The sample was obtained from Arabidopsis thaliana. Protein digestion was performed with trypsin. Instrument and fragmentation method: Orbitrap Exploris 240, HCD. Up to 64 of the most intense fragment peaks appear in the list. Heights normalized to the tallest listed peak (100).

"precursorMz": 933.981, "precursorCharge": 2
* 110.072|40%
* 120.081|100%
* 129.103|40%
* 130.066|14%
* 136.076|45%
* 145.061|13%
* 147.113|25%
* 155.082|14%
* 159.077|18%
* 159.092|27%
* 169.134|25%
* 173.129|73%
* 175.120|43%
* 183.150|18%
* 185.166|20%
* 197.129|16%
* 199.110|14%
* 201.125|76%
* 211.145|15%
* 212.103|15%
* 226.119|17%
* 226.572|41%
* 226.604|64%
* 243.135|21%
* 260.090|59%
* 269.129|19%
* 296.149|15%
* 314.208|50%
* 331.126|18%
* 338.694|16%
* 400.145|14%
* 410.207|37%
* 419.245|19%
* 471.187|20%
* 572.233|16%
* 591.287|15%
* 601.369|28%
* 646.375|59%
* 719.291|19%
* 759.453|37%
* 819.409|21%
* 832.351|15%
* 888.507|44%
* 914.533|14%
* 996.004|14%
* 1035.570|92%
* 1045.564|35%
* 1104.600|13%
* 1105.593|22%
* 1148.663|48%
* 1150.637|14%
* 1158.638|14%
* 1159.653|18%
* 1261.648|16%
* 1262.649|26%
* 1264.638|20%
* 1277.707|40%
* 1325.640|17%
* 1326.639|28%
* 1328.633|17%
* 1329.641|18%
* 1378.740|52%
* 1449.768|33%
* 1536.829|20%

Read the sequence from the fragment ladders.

Given a precursor m/z of 933.981 and a charge of 2+, the neutral mass equals 1865.947 Da.

For the y series, read from the C-terminus and start from water plus a proton (19.018):
y1 175.120: +156.102 = R
y3 419.245: +244.125 = tentatively F + P, or L/I + M, order unknown
y? 646.375: +227.130 = tentatively A + R, or L/I + N, or Q + V, order unknown
y? 759.453: +113.078 = L/I
y? 888.507: +129.054 = E
y? 1035.570: +147.063 = F
y? 1148.663: +113.093 = L/I
y? 1277.707: +129.044 = E
y? 1378.740: +101.033 = T
y? 1449.768: +71.028 = A
From the last y ion to the whole peptide (MH+): 417.19 = a gap that this step does not resolve

Here is the b series, read from the N-terminus and starting from a proton (1.007):
b2 145.061: +144.054 = tentatively G + S, order unknown
b3 260.090: +115.029 = D
b4 331.126: +71.036 = A
b? 719.291: +388.165 = a gap that this step does not resolve

From b 331.126, y 1449.768 and the neutral mass: 87.07 = S

These steps get as far as [gap 144.054]DASATELFEL[gap 227.130][gap 244.125]R, leaving the gaps open. Mass does not tell L from I, so L stands for either.

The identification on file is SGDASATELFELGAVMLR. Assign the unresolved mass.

144.054 = SG (calculated 144.053)
227.130 = GAV (calculated 227.127)
244.125 = ML (calculated 244.125)
The whole peptide comes to 1865.919 Da, against 1865.947 measured.

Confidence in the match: 0.90
Fragment assignments:
  175.120 y1
  419.245 y3
  646.375 y6
  759.453 y7
  888.507 y8
  1035.570 y9
  1148.663 y10
  1277.707 y11
  1378.740 y12
  1449.768 y13
  1536.829 y14
  145.061 b2
  260.090 b3
  331.126 b4
  719.291 b8
  400.145 b5-H2O
  471.187 b6-H2O
  572.233 b7-H2O
  120.081 F immonium